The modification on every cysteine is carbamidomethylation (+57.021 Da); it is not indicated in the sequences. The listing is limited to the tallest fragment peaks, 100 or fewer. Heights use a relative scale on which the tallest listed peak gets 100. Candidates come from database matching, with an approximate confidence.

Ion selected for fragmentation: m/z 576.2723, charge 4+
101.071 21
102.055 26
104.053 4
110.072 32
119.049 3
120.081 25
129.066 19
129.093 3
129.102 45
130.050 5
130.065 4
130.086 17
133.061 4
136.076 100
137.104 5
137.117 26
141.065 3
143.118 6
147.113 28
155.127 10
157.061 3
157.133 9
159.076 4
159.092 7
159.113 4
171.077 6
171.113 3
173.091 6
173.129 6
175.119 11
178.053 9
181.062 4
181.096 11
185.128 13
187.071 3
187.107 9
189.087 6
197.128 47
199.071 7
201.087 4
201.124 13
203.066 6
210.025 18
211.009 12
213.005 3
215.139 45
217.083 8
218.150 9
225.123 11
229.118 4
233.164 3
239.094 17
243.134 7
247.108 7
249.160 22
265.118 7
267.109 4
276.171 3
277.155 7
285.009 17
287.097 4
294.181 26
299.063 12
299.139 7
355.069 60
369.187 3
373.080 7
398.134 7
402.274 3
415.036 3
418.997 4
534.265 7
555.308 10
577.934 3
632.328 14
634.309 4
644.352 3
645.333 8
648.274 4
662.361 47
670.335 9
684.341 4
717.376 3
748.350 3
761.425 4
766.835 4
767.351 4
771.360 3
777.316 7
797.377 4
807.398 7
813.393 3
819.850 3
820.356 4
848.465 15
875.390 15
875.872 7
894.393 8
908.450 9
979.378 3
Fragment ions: {"y1": 147.11, "y2": 294.18, "y5": 662.36, "y6": 761.43, "y7": 848.47, "b2": 243.13, "y1-18": 129.10, "y1-17": 130.09, "y2-18": 276.17, "y2-17": 277.16, "y5-18": 644.35, "y5-17": 645.33, "b2-18": 225.12, "a1": 102.06, "a2": 215.14, "internal-N(deam)GN": 287.10, "internal-PRD": 369.19, "immonium Q": 101.07, "immonium H": 110.07, "immonium F": 120.08}
Match: EIQN(deam)GNLHESDSESVPRDFK [65%] or EIQNGN(deam)LHESDSESVPRDFK [10%] or EIQ(deam)NGNLHESDSESVPRDFK [5%]
From protein: Kinectin (KTN1, Q86UP2)
Position in protein: 66-85
Observed mass: 2301.060 Da

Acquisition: The sample originates from Homo sapiens. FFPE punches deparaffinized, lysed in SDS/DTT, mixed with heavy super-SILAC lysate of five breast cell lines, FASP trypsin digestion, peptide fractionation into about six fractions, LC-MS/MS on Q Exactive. Digestion protease: trypsin. Ions fragmented via HCD.